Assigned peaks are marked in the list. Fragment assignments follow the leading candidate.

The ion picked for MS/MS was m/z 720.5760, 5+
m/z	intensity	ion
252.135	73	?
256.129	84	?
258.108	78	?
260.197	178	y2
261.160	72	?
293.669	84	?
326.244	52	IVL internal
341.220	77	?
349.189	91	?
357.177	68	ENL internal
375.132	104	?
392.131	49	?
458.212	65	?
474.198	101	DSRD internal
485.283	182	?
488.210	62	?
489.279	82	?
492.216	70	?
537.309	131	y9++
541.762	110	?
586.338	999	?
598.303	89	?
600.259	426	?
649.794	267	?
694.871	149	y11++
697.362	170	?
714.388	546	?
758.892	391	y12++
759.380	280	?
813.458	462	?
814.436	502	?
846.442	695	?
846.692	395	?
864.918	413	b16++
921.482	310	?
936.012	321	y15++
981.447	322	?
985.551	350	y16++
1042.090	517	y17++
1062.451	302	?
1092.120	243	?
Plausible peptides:
#1 AFTDSRDDMALGHVIVLLQQEWPRGENLFLK (90%)
Modified residues: none | Molecular formula: C162H252N44O47S | Monoisotopic mass: 3597.8402 Da | Error: +0.9 ppm | Matched intensity: 27% | Cleavages seen: 7 of 30 | From protein: Integrator complex subunit 10 (Ints10, Q8K2A7) | Neutral mass: 3597.844 Da | Order not shown by the fragments: A1-V14, L17-Q19, E21-W22, P23-F29, L30-K31

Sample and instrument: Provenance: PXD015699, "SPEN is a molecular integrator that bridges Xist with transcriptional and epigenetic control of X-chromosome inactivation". The sample originates from Mus musculus. The sample: material: nuclear extract; extract: GFP-trap immunoprecipitate. Peptides were produced with trypsin as the protease. Recorded with HCD fragmentation (instrument: Q Exactive HF-X).